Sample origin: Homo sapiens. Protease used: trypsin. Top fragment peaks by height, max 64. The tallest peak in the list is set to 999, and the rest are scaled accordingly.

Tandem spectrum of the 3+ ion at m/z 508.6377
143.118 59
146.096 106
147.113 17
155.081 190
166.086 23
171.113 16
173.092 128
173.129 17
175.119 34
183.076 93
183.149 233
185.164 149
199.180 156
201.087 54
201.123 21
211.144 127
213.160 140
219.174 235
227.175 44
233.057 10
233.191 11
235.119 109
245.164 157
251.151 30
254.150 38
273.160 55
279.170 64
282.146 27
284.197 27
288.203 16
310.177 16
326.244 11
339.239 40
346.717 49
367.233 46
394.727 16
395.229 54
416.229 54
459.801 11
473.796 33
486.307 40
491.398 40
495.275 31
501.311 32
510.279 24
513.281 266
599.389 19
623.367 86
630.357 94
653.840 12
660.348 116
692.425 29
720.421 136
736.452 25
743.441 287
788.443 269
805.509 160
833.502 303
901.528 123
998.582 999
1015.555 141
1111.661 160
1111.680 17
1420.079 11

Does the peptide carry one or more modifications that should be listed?
None to report.

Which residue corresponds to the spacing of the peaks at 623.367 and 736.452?
A gap of 113.085 fits leucine or isoleucine (L/I), residue mass 113.084.

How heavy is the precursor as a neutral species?
The expression (m/z − 1.00728) × 3 evaluates to 1522.891 Da.

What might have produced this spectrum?
EAVILPIKFPHLF
Conf.: 99%
Lower-ranked matches: none found

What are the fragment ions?
int AV-CO at 143.118, y1 at 166.086, int AV at 171.113, a2 at 173.092, b2-H2O at 183.076, int LP-CO at 183.149, int VI-CO at 185.164, int IL-CO at 199.180, b2 at 201.087, int LP at 211.144, int VI at 213.160, int IL at 227.175, int PH at 235.119, int HL at 251.151, y2 at 279.170, b3-H2O at 282.146, int AVI at 284.197, int VIL at 326.244, int PIK at 339.239, y6^2 at 394.727, b4-H2O at 395.229, y3 at 416.229, int PIKF at 486.307, int KFPH at 510.279, y4 at 513.281, b6 at 623.367, y5 at 660.348, int PIKFPH at 720.421, b7 at 736.452, y6 at 788.443, y7 at 901.528, y8 at 998.582, y9 at 1111.661

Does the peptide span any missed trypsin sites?
The missed-cleavage count is 1, with no cut after K8.

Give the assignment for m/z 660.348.
For m/z 660.348, the assignment is y5: the last 5 residues (FPHLF), charge 1+.

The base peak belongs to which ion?
The peak at m/z 998.582 belongs to y8, i.e. the last 8 residues (PIKFPHLF), charge 1+.